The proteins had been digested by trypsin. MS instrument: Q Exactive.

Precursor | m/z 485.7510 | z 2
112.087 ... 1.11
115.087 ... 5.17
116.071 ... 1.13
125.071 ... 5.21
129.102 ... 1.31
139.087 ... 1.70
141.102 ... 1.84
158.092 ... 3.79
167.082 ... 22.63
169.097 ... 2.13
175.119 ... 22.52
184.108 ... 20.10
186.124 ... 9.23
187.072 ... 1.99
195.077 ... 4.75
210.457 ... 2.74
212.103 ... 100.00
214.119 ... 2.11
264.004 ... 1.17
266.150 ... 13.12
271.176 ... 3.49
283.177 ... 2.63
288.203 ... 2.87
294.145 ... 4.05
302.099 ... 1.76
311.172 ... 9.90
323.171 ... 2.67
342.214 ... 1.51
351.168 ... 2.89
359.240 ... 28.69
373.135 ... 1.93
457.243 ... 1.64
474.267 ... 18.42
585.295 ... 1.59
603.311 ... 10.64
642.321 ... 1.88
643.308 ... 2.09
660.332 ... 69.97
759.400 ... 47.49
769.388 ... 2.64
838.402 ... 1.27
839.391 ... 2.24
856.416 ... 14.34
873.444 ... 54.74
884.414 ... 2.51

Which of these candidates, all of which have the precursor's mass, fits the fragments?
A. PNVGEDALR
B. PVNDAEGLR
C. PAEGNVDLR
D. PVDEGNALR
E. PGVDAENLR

Answer: A
Number of matched b and y ions: 10 for A, 6 for B, 4 for C, 4 for D and 4 for E.

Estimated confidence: 0.99
Peak assignments: 175.119 is y1 +R; 288.203 is y2 +L; 359.240 is y3 +A; 474.267 is y4 +D; 603.311 is y5 +E; 660.332 is y6 +G; 759.400 is y7 +V; 873.444 is y8 +N; 212.103 is b2 +PN; 311.172 is b3 +V; 158.092 is y1-17; 271.176 is y2-17; 342.214 is y3-17; 457.243 is y4-17; 585.295 is y5-18; 642.321 is y6-18; 643.308 is y6-17; 856.416 is y8-17; 195.077 is b2-17; 294.145 is b3-17; 351.168 is b4-17; 184.108 is a2; 283.177 is a3; 186.124 is internal NV-28; 187.072 is internal GE; 214.119 is internal NV; 302.099 is internal GED; 373.135 is internal GEDA; 112.087 is imm. R-17